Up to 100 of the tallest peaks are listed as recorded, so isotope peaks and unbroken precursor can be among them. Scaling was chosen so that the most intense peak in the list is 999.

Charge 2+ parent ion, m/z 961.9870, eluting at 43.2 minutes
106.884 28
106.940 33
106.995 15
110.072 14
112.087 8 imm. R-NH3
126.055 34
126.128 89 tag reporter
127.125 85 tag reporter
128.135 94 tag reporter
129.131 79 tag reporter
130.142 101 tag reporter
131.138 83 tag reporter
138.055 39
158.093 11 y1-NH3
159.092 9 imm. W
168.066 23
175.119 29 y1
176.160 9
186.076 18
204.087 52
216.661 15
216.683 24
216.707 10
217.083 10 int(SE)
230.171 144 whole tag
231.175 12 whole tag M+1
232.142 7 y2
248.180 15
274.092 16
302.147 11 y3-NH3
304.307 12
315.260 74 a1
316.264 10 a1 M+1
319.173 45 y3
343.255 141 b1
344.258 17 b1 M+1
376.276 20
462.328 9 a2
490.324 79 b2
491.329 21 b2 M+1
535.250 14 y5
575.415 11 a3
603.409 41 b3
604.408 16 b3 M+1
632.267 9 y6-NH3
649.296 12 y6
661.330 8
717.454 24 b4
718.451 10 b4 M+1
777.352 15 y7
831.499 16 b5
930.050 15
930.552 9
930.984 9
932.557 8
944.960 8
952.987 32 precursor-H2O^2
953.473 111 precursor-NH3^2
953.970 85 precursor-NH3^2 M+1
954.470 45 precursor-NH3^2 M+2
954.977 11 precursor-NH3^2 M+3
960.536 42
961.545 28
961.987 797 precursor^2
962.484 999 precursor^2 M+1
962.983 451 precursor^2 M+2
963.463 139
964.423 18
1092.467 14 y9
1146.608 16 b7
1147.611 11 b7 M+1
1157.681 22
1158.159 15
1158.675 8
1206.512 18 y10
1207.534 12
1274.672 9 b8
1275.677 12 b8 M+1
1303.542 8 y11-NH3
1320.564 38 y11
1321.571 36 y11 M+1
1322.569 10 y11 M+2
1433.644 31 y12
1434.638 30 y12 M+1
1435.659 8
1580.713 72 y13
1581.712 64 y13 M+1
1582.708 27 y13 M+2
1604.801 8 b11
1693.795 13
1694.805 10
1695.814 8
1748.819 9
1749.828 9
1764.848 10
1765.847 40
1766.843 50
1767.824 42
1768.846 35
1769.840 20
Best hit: (+229.16)-IFINNEWQNSESGR (99%)
Calculated mass: 1921.9485 Da | Precursor error: +5.7 ppm | Intensity explained: 81% | Backbone bonds with an ion: 11 of 13 | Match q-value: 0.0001 | Protein match: Retinal dehydrogenase 2 (Aldh1a2, Q63639) | Position in protein: 40-53 | Taxon: Rattus norvegicus | Measured neutral mass: 1921.959 Da

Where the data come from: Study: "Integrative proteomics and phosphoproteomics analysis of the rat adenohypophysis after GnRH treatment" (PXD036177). This sample is of Rattus norvegicus origin. Sample details: material: adenohypophysis; multiplexed conditions: negative control and GnRH (gonadorelin) treated. Proteins were digested with trypsin. The mass spectrometer used was Q Exactive HF, with HCD as the fragmentation method.